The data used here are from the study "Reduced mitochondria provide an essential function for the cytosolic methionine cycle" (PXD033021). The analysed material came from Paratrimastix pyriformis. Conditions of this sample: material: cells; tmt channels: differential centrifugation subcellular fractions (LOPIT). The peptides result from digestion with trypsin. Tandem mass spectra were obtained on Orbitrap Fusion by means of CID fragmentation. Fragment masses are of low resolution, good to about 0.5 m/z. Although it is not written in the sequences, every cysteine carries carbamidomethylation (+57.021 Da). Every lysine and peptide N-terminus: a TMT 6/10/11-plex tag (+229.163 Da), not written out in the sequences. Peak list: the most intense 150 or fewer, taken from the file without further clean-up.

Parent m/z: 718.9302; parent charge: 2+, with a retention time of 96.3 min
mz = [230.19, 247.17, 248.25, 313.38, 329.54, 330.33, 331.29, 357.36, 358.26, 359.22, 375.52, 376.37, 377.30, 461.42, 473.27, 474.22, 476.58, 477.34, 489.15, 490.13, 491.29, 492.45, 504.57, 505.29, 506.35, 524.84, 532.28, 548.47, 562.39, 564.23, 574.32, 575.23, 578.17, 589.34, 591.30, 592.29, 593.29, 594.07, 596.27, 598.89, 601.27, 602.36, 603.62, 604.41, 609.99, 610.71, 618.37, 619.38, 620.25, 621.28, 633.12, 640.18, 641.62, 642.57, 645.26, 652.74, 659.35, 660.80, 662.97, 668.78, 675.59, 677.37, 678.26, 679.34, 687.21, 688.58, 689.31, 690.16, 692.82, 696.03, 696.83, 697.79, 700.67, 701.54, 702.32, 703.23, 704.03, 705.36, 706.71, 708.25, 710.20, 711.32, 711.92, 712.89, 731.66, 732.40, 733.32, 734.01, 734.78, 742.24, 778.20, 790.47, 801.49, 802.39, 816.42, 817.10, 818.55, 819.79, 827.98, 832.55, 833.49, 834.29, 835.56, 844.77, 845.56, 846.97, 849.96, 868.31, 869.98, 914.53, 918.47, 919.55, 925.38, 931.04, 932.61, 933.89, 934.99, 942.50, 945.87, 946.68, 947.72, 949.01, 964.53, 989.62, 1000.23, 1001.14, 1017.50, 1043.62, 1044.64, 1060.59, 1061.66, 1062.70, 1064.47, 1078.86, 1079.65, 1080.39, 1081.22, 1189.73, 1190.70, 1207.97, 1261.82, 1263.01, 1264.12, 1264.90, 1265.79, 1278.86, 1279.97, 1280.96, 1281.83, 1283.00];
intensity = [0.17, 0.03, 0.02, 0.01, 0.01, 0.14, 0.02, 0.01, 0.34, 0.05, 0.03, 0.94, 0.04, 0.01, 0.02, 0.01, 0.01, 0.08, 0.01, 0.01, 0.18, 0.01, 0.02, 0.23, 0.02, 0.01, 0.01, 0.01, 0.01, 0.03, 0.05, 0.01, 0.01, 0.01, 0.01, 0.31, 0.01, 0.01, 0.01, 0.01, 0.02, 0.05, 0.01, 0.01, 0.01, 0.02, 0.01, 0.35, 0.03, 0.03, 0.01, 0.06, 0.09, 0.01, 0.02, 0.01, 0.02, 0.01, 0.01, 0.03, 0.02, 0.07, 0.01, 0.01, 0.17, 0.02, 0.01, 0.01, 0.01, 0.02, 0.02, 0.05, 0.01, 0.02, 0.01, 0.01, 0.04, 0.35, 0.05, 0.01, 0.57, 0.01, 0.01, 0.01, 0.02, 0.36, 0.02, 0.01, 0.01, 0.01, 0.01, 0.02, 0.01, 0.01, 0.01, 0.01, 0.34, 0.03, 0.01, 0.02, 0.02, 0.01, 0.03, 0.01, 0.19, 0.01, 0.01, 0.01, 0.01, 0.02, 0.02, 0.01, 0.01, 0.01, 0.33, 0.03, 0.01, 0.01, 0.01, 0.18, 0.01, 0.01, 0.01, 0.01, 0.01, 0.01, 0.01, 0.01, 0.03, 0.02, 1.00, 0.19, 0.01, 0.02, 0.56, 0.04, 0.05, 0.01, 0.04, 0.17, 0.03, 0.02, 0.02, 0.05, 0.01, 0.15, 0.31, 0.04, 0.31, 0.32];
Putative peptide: QFSIIQDK
Reliability: 0.99
Mods: only the fixed ones | Calculated mass: 1435.8441 Da | Error: +1.2 ppm | Explained intensity: 67% | Backbone bonds with an ion: 7 of 7 | Taxon: Paratrimastix pyriformis | Precursor neutral mass: 1435.846 Da
Fragment ions:
  330.33 a1
  358.26 b1
  376.37 y1
  377.30 y1 isotope
  477.34 a2
  491.29 y2
  492.45 y2 isotope
  505.29 b2
  506.35 b2 isotope
  574.32 b3-H2O
  575.23 b3-H2O isotope
  592.29 b3
  593.29 b3 isotope
  602.36 y3-NH3
  619.38 y3
  620.25 y3 isotope
  677.37 a4
  705.36 b4
  710.20 p-H2O^2+
  732.40 y4
  733.32 y4 isotope
  790.47 a5
  818.55 b5
  845.56 y5
  932.61 y6
  946.68 b6
  947.72 b6 isotope
  1044.64 b7-NH3
  1061.66 b7
  1062.70 b7 isotope
  1079.65 y7